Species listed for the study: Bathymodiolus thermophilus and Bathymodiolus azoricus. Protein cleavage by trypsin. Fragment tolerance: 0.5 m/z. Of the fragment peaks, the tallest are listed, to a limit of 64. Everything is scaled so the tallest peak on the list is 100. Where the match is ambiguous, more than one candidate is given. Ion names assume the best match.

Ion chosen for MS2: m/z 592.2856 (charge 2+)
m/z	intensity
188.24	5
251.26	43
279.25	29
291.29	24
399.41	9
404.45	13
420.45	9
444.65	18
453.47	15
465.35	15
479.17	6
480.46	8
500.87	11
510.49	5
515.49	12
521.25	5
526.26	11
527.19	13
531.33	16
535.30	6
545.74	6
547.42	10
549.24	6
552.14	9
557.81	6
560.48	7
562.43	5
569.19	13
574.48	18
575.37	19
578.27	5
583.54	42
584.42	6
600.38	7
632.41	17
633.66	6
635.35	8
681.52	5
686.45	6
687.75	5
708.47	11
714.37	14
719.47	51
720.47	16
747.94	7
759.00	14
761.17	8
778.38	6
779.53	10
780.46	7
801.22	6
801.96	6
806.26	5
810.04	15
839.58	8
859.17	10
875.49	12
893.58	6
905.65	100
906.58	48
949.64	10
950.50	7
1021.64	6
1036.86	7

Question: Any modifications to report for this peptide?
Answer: Nope.

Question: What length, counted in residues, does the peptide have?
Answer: Residues: 10.

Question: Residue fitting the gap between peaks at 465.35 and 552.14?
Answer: The gap equals 86.79 and corresponds to serine (S), which has a residue mass of 87.03.

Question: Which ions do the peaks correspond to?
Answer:
ion	m/z
y8+	905.65
y7+	719.47
y8+ isotope	906.58
a2+	251.26
parent-H2O++	583.54
b2+	279.25
y3+	291.29
y6+	632.41
y7+ isotope	720.47
b3+	465.35
y8++	453.47
y4+	404.45
b7-H2O+	875.49
b4+	552.14
b7+	893.58

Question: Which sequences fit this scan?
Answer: DYWSDLIGSK
Estimated probability: 99%

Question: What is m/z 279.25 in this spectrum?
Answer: What appears at m/z 279.25 is b2+, namely the first 2 residues (DY), charge 1+.

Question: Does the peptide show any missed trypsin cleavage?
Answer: There are none.

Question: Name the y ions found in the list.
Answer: y3, y4, y6, y7 and y8.

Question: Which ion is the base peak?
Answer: The signal at m/z 905.65 corresponds to y8+, namely the last 8 residues (WSDLIGSK), charge 1+.